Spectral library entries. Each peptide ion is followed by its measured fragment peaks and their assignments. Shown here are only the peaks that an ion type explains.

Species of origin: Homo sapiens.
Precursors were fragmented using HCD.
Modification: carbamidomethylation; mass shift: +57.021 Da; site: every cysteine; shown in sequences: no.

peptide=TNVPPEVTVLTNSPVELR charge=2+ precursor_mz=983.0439
175.119	0.06 = y1
216.098	0.48 = b2
288.203	0.11 = y2
315.166	0.10 = b3
324.156	0.16 = internal PPE
326.172	0.07 = internal PEV
342.203	0.18 = internal VEL
423.224	0.16 = internal VPPE
427.220	0.03 = internal PEVT
524.272	0.07 = internal PPEVT
613.367	0.07 = y5
623.341	0.05 = internal PPEVTV
700.400	0.07 = y6
737.380	0.03 = b7
768.922	0.03 = y14-17^2
777.433	0.03 = y14^2
777.932	0.04 = y14^2 M+1
814.443	0.10 = y7
816.951	0.05 = y15-18^2
817.455	0.06 = y15-18^2 M+1
825.958	1.00 = y15^2
915.492	0.26 = y8
1028.574	0.33 = y9
1127.643	0.18 = y10
1228.689	0.32 = y11
1327.761	0.13 = y12
1456.807	0.04 = y13
1553.857	0.19 = y14
1650.908	0.15 = y15
Assignment confidence: 0.99